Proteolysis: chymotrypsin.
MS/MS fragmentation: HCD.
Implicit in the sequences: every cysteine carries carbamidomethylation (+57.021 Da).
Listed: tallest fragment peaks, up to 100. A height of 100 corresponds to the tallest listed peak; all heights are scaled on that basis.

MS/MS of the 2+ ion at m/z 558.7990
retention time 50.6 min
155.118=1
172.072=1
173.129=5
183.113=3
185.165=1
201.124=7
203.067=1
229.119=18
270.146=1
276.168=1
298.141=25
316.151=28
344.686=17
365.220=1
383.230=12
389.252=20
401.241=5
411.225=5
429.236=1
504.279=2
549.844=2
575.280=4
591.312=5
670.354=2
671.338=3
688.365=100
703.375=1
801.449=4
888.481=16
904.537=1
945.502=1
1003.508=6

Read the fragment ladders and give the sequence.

Precursor at m/z 558.7990 and 2+, hence neutral mass 1115.583 Da.

y ions, from the C-terminus, starting at water plus a proton (19.018):
y(n) 389.252: +370.234 = a gap, not read here
y(n) 504.279: +115.027 = D
y(n) 591.312: +87.033 = S
y(n) 688.365: +97.053 = P
y(n) 801.449: +113.084 = L/I
y(n) 888.481: +87.032 = S
y(n) 1003.508: +115.027 = D
MH+ - last y ion: 113.08 = L/I

Starting from a proton (1.007), the b series reads from the N-terminus:
b2 229.119: +228.112 = a mass that would fit D + L/I, or E + V, or M + P
b3 316.151: +87.032 = S
b4 429.236: +113.085 = L/I

So far the sequence reads LDSLPSD[gap 370.234], with masses in place of the unread parts. Each L may be isoleucine.

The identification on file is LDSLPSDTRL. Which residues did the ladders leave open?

Gap 370.234 -> TRL (370.233)
Peptide mass: 1115.582 Da (calculated).

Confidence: 99%
Annotation:
389.252	y3
504.279	y4
591.312	y5
688.365	y6
344.686	y6(2+)
801.449	y7
888.481	y8
1003.508	y9
229.119	b2
316.151	b3
429.236	b4
670.354	y6-H2O
671.338	y6-NH3
298.141	b3-H2O
411.225	b4-H2O
201.124	a2
401.241	a4
203.067	int DS